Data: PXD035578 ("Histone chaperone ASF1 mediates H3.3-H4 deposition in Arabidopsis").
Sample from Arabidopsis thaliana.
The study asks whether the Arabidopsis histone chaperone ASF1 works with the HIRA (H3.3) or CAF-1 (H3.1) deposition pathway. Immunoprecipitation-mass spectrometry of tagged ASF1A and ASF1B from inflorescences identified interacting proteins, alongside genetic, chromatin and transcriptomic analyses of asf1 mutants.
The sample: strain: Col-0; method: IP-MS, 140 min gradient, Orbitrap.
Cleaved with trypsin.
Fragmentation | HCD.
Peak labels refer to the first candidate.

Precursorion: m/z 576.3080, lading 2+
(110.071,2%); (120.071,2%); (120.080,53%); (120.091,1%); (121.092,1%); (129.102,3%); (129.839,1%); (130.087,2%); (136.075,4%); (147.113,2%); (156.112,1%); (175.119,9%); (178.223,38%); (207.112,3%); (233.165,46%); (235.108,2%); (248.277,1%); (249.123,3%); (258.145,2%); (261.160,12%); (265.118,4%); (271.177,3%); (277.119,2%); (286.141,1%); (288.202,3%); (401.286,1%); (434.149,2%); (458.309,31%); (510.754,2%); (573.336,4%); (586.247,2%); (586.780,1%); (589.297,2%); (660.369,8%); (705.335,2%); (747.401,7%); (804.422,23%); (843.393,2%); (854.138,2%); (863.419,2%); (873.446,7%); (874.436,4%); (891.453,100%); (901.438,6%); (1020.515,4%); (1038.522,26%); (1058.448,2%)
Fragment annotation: {"imm F": 120.080, "y1+": 175.119, "int. FS-CO": 207.112, "a2+": 233.165, "int. FS": 235.108, "b2+": 261.160, "y2-NH3+": 271.177, "int. DGL": 286.141, "y2+": 288.202, "y3+": 401.286, "y4+": 458.309, "y10-H2O++": 510.754, "y5+": 573.336, "y6+": 660.369, "y7+": 747.401, "y8+": 804.422, "y9-H2O+": 873.446, "y9+": 891.453, "y10-H2O+": 1020.515, "y10+": 1038.522}
Putative IDs:
- IFSGSSDGLIR - confident, 99%
Mass error: +2.8 ppm
Cleavages seen: 10 of 10
Neutral mass: 1150.601 Da
Residues whose order the peaks leave open: none